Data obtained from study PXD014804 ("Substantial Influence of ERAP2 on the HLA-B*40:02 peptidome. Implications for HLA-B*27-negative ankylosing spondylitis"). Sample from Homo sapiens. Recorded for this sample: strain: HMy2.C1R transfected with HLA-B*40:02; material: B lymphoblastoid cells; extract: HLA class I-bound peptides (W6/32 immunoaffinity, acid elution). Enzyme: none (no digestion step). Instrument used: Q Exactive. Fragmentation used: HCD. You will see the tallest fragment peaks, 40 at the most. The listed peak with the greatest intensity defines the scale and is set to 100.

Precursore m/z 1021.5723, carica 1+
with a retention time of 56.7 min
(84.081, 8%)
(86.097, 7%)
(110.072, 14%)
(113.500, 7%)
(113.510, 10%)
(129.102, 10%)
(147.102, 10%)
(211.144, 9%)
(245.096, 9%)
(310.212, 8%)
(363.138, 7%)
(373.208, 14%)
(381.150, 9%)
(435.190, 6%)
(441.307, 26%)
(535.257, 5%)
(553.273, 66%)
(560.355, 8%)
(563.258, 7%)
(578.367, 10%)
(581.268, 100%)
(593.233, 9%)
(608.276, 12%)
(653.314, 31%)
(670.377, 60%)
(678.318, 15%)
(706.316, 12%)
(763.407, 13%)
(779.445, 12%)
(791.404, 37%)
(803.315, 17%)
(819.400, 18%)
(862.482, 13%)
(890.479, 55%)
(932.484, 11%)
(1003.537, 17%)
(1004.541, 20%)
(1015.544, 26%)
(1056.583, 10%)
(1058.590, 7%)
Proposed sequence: IESNHPIVL
Conf.: confident
Modifications: none; Formula: C46H76N12O14; Calculated monoisotopic mass: 1020.5604 Da; Explained intensity: 55%; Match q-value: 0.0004; Protein match: Importin-5 (IPO5, O00410); Location: 1020-1028; Species: Homo sapiens; Observed mass: 1020.565 Da; Residues whose order the peaks leave open: I1-E2, S3-N4
Fragment matches: immonium L/I 86.10, immonium H 110.07, int. PI 211.14, int. PIV 310.21, y4 441.31, a5 553.27, b5-H2O 563.26, y5 578.37, b5 581.27, b6 678.32, a7 763.41, y7 779.45, b7 791.40, a8 862.48, b8 890.48, p-NH3 1004.54